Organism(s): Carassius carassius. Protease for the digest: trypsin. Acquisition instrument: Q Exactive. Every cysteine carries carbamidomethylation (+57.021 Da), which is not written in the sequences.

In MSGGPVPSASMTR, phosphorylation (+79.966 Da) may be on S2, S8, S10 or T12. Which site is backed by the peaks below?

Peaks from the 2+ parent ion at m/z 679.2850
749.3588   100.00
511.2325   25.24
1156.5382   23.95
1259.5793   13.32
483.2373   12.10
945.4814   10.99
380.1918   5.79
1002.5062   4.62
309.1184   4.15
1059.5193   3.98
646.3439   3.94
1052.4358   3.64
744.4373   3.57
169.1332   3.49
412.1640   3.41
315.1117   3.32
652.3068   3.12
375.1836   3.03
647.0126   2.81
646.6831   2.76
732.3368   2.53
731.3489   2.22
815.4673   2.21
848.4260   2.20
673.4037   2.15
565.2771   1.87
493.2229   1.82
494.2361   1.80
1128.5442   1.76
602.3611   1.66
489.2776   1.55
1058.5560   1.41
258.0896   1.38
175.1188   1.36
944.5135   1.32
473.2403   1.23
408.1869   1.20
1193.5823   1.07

The site turns out to be S2: MS[Phospho]GGPVPSASMTR. y7 at 749.3588, y9 at 945.4814 and y10 at 1002.5062 will fit S2 but will not fit S8. The fragment evidence, y7 at 749.3588, y9 at 945.4814 and y10 at 1002.5062, agrees with S2 but not with S10. The assignment to S2 agrees with y7 at 749.3588, y9 at 945.4814 and y10 at 1002.5062, while the assignment to T12 does not.

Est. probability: 0.99
Labelled peaks:
175.1188: y1
258.0896: b3-H3PO4
315.1117: b4-H3PO4
375.1836: y7 2+
412.1640: b5-H3PO4
473.2403: y9 2+
494.2361: y4
511.2325: b6-H3PO4
565.2771: y5
652.3068: y6
731.3489: y7-H2O
732.3368: y7-NH3
749.3588: y7
848.4260: y8
945.4814: y9
1002.5062: y10
1059.5193: y11
1128.5442: y12-H3PO4